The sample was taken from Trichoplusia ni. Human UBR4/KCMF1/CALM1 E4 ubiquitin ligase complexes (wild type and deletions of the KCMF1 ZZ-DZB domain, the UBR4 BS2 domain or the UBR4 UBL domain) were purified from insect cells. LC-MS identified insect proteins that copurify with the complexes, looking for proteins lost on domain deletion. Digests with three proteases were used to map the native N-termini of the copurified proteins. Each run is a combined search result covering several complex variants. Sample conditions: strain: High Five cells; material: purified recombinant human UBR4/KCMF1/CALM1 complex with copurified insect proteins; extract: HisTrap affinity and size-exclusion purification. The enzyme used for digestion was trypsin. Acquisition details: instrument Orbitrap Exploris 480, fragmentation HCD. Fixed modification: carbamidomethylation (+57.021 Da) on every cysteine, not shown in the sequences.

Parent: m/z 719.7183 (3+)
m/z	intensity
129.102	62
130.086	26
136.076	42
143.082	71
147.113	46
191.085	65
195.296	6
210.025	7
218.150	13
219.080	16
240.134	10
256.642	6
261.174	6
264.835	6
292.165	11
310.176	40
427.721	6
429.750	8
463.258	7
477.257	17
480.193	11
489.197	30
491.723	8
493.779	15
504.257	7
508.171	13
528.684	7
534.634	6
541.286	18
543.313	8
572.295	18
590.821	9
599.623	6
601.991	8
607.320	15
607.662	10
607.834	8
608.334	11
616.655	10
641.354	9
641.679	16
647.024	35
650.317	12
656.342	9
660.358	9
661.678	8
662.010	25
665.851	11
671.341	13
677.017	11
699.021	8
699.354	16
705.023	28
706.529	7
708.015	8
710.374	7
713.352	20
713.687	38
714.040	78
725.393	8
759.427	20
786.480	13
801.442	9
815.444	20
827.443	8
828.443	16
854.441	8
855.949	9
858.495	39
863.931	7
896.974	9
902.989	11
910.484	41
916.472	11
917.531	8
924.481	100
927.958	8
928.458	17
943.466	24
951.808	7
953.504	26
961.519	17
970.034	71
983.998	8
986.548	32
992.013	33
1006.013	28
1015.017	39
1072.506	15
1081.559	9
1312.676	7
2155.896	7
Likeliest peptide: SMPIRKDDEVQVVRGHYK
Chance of being right: 90%
Could also be: none
PTMs: none
Formula: C93H153N29O28S
Monoisotopic mass: 2156.1161 Da
Precursor mass error: +7.9 ppm
Share of listed intensity explained: 52%
Bond coverage: 12 of 17
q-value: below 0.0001
Protein: 60S ribosomal protein L26 (LOC113505833, A0A7E5WUF4)
Protein positions: 46-63
Organism: Trichoplusia ni
Precursor neutral mass: 2156.133 Da
Order not fixed by the main ion series: S1-M2, P3-D7
Annotation:
ion	m/z
y1-H2O	129.102
y1-NH3	130.086
imm. Y	136.076
y1	147.113
a2	191.085
b2	219.080
y2-H2O	292.165
y2	310.176
y7 2+	429.750
y8 2+	493.779
y4	504.257
y9 2+	543.313
y10 2+	607.834
y10 2+ 13C	608.334
y16 3+	647.024
b11 2+	650.317
y11-H2O 2+	656.342
y5	660.358
precursor-NH3 3+	714.040
PIRKDD internal	725.393
y6	759.427
b14 2+	827.443
b7	828.443
b15 2+	855.949
y7	858.495
b16 2+	924.481
b8	943.466
y16-NH3 2+	961.519
y16 2+	970.034
y8	986.548
b17 2+	1006.013
b9	1072.506
y11-NH3	1312.676